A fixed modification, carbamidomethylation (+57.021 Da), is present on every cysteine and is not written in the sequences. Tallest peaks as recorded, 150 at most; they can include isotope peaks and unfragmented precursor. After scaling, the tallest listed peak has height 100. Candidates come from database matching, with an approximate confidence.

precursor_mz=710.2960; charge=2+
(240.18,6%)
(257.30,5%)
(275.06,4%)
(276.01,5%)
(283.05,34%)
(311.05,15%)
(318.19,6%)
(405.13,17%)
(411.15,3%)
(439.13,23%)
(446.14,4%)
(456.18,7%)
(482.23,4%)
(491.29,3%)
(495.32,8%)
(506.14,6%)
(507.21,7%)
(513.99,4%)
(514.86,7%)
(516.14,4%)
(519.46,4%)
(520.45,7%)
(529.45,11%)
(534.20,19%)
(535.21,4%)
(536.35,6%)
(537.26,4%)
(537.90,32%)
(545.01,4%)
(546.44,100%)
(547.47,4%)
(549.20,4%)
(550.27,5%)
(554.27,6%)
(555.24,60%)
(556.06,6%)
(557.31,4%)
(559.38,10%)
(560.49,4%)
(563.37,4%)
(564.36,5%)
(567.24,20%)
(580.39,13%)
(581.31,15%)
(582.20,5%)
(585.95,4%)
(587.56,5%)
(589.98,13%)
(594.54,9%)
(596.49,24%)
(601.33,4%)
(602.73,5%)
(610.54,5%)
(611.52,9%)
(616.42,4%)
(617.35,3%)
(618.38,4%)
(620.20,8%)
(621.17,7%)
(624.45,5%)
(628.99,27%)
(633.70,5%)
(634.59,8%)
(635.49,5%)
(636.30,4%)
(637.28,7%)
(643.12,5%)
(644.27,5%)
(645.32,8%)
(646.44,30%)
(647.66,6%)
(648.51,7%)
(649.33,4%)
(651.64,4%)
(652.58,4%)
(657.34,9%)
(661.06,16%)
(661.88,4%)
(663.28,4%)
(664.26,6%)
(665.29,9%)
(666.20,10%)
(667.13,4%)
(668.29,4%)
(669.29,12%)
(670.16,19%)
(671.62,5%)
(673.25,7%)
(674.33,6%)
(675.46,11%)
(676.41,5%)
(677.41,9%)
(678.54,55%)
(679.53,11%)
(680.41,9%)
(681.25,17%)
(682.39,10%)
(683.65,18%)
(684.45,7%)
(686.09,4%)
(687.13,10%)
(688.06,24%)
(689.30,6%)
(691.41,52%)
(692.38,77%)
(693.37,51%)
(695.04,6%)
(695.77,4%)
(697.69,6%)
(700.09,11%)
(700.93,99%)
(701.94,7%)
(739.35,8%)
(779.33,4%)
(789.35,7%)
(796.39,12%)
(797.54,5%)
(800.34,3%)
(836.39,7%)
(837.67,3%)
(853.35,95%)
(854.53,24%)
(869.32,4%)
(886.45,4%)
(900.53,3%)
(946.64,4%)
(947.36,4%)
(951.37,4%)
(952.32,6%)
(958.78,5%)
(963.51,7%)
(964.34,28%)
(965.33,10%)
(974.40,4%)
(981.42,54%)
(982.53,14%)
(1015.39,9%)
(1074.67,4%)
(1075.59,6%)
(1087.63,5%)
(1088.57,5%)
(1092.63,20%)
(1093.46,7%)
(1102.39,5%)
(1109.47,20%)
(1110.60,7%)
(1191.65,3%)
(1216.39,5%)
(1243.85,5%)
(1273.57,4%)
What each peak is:
283.05  a2
311.05  b2
318.19  y3
405.13  y4
411.15  a3
439.13  b3
534.20  y5
535.21  y5+i
549.20  b4-H2O
550.27  b4-NH3
555.24  y10(2+)
567.24  b4
628.99  y11(2+)
663.28  y6-H2O
664.26  y6-NH3
681.25  y6
700.93  p-H2O(2+)
739.35  b6
796.39  y7
797.54  y7+i
853.35  y8
854.53  y8+i
869.32  b7-NH3
964.34  y9-NH3
965.33  y9-NH3+i
981.42  y9
982.53  y9+i
1015.39  b8
1102.39  b9
1109.47  y10
1110.60  y10+i
1216.39  b10
Ranking:
1. YFQQGDM(ox)ESNGK - 99%
Calculated monoisotopic mass: 1418.5772 Da | Mass error: +0.1 ppm | Intensity explained: 37% | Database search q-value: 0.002 | Source protein: Glucose-6-phosphate isomerase (GPI, P06744) | Protein positions: 351-362 | Taxon: Homo sapiens | Neutral mass: 1418.577 Da | Termini: one end was not made by the enzyme

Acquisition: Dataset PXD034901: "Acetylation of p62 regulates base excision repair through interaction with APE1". Species of origin: Homo sapiens. The sample: material: cells; genotype: Flag-p62 K264Q (acetylation-mimic) expression; treatment: pull-down bait Flag-p62-K264Q; extract: Flag-M2 affinity purification. The protease used was trypsin. Fragmentation: CID; instrument: LTQ Orbitrap Elite. Fragment masses are of low resolution, good to about 0.5 m/z.